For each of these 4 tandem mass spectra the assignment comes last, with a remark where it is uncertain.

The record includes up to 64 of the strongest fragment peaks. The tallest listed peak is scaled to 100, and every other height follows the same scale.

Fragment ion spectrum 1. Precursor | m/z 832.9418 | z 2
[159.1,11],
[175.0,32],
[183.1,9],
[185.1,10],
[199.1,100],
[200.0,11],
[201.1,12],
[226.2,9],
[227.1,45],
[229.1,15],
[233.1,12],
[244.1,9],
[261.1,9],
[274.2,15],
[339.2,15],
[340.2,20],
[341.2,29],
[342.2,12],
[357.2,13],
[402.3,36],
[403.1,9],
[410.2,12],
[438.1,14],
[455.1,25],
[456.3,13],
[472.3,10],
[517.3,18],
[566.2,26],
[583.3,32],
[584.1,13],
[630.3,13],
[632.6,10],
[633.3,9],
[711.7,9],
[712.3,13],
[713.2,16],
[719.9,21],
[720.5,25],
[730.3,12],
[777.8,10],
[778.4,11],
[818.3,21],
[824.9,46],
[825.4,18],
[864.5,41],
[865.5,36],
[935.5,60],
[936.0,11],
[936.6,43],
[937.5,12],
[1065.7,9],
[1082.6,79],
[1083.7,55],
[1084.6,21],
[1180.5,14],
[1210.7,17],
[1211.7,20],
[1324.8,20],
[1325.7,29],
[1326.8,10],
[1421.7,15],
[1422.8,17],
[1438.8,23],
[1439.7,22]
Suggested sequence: (+26.02)-SLNNQFASFIDKVR, probability 55%
Precursor neutral mass: 1663.869 Da
What each peak is: 175.0 [y1], 274.2 [y2], 402.3 [y3], 517.3 [y4], 630.3 [y5], 864.5 [y7], 935.5 [y8], 1082.6 [y9], 1210.7 [y10], 1324.8 [y11], 1438.8 [y12], 719.9 [y12++], 227.1 [b2], 341.2 [b3], 455.1 [b4], 583.3 [b5], 730.3 [b6], 1421.7 [y12-NH3], 438.1 [b4-NH3], 566.2 [b5-NH3], 712.3 [b6-H2O], 713.2 [b6-NH3], 199.1 [a2], 824.9 [precursor-NH3++], 403.1 [y3 isotope], 1083.7 [y9 isotope], 1439.7 [y12 isotope]

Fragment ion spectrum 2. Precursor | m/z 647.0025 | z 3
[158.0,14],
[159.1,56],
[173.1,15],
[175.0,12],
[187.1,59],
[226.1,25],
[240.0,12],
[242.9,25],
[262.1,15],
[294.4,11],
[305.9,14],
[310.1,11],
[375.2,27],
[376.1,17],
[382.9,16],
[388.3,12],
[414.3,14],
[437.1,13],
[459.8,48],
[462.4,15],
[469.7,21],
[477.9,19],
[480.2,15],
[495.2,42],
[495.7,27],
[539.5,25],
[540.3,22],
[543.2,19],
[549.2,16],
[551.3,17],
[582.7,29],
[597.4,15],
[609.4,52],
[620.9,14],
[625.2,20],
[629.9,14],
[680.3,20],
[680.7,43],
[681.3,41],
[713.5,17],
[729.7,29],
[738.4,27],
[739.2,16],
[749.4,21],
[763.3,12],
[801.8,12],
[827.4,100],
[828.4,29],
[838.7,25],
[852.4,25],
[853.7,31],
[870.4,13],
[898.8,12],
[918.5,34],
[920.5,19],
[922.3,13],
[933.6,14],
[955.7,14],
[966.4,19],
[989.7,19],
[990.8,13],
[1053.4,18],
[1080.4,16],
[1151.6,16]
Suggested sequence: (+57.02)-EQIKSLNNQFASFIDK, probability 40% or EQIK(+57.02)SLNNQFASFIDK, probability 40%
Precursor neutral mass: 1937.986 Da
What each peak is, taking the likeliest candidate: 262.1 [y2], 375.2 [y3], 609.4 [y5], 680.7 [y6], 827.4 [y7], 414.3 [y7++], 187.1 [b1], 870.4 [b7], 738.4 [b6-H2O], 852.4 [b7-H2O], 159.1 [a1], 828.4 [y7 isotope]

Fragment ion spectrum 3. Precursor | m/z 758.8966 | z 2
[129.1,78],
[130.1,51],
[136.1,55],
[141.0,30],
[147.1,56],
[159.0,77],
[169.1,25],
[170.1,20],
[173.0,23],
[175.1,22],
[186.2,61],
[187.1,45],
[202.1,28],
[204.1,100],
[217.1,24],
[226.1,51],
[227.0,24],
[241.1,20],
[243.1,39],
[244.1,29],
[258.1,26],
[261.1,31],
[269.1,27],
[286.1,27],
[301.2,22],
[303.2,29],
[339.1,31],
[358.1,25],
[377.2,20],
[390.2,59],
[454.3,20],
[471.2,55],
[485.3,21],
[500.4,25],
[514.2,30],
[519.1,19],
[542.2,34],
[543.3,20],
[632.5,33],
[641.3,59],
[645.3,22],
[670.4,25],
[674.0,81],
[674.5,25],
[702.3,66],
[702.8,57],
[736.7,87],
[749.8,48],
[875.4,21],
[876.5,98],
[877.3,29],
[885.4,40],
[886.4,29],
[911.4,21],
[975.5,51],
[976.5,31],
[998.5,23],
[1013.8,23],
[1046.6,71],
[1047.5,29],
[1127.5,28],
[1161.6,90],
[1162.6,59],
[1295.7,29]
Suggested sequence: (+57.02)-LGKDAVEDLESVGK, probability 45% or LGK(+57.02)DAVEDLESVGK, probability 30%
Precursor neutral mass: 1515.779 Da
What each peak is, taking the likeliest candidate: 147.1 [y1], 204.1 [y2], 303.2 [y3], 390.2 [y4], 519.1 [y5], 632.5 [y6], 876.5 [y8], 975.5 [y9], 1046.6 [y10], 1161.6 [y11], 645.3 [y12++], 674.0 [y13++], 471.2 [b4], 542.2 [b5], 641.3 [b6], 885.4 [b8], 998.5 [b9], 1127.5 [b10], 129.1 [y1-H2O], 186.2 [y2-H2O], 286.1 [y3-NH3], 454.3 [b4-NH3], 1295.7 [b12-H2O], 749.8 [precursor-H2O++], 877.3 [y8 isotope], 886.4 [b8 isotope], 976.5 [y9 isotope], 1047.5 [y10 isotope], 1162.6 [y11 isotope]

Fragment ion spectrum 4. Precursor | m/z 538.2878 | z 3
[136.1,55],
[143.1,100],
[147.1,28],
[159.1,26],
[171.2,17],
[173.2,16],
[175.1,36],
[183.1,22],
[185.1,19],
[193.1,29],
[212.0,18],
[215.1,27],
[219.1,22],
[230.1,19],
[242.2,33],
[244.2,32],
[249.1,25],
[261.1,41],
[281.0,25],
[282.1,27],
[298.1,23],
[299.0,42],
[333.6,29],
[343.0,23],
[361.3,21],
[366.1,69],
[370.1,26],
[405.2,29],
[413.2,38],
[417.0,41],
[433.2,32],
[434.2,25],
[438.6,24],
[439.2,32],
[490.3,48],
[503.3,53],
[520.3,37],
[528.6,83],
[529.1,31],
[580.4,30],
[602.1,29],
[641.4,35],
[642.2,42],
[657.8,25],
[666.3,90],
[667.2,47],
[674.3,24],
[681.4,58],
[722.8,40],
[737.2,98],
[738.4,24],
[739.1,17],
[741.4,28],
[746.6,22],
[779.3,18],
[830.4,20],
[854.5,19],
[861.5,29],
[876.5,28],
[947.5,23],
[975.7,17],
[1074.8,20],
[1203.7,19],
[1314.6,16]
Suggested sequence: (+57.02)-IPHFNAPIYLENK, probability 65% or IPH(+57.02)FNAPIYLENK, probability 10%
Precursor neutral mass: 1611.842 Da
What each peak is, taking the likeliest candidate: 147.1 [y1], 261.1 [y2], 503.3 [y4], 779.3 [y6], 876.5 [y7], 439.2 [y7++], 171.2 [b1], 405.2 [b3], 737.2 [b6], 143.1 [a1], 333.6 [b5++ or y5++], 666.3 [y5 or b5], 947.5 [y8 or b8], 136.1 [Imm-Y], 738.4 [b6 isotope]

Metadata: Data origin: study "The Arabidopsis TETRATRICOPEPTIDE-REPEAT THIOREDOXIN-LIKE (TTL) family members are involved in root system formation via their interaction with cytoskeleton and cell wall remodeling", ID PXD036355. Material from Arabidopsis thaliana was analysed. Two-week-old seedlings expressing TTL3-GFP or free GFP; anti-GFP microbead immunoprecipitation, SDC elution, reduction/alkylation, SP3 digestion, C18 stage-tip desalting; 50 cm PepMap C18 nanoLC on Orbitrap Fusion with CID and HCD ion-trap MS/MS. Enzyme used for proteolysis: trypsin. Analysis was carried out on Orbitrap Fusion. Low-resolution MS/MS; allow 0.5 m/z on fragment masses.